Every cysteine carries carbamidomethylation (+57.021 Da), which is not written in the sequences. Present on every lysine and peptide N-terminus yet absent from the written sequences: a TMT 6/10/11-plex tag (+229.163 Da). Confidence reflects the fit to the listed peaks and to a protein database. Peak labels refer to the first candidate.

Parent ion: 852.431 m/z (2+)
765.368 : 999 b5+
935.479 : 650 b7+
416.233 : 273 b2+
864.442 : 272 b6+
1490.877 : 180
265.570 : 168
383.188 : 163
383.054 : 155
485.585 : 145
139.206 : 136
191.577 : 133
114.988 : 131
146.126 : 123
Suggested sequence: GEPHDVAPNGPSAGGL
Match probability: 0.90
Elemental formula: C70[13C]4H115N20[15N]O25
Bonds covered: 4 of 15
Neutral mass: 1702.847 Da
Order not shown by the fragments: G1-E2, P3-D5, P8-L16

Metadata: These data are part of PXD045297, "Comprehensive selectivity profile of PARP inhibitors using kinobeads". The material is from Homo sapiens. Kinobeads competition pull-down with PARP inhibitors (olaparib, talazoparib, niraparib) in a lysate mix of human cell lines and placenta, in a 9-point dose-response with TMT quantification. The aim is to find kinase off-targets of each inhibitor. Sample details: material: lysate mix of HEK293, K-562, HepG2 cells and placenta; method: kinobeads pull-down, TMT labelled. The proteins had been digested by trypsin.